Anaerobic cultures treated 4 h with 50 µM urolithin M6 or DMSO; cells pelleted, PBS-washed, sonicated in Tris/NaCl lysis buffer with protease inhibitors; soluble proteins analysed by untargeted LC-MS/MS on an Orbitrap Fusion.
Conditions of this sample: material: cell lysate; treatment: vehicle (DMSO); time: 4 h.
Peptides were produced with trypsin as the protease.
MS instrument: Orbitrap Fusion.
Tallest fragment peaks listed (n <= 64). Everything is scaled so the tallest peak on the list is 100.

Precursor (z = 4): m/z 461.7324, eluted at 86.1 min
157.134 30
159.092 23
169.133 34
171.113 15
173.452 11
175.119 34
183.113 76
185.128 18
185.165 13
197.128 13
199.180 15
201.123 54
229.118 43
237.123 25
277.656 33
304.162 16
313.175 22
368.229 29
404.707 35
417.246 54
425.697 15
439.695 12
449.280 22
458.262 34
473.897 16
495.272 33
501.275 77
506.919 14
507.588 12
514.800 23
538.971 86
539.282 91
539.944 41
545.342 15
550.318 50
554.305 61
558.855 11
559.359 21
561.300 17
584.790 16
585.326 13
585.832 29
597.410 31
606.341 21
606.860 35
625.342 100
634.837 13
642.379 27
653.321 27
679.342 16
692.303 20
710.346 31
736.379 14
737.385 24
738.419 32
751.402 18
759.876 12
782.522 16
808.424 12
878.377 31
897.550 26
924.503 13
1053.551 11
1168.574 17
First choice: LDPVNHDEWIAHIER
Estimated confidence: 0.99
Modified residues: none
Molecular formula: C82H122N24O25
Calculated monoisotopic mass: 1842.9013 Da
Explained intensity: 42%
Backbone bonds with an ion: 13 of 14
Residues whose order the peaks leave open: L1-D2
Peak assignments: 625.34 (y5), 539.28 (b5), 554.31 (y4), 201.12 (a2), 417.25 (y3), 229.12 (b2), 404.71 (y13^4+), 175.12 (y1), 277.66 (y4^2+), 738.42 (y6), 710.35 (y11^2+), 653.32 (y10^2+), 159.09 (imm. W), 313.18 (y5^2+), 692.30 (int PVNHDE), 1168.57 (y9), 584.79 (y9^2+), 304.16 (y2), 473.90 (y11^3+), 506.92 (y12^3+), 924.50 (y7), 759.88 (y12^2+), 1053.55 (y8)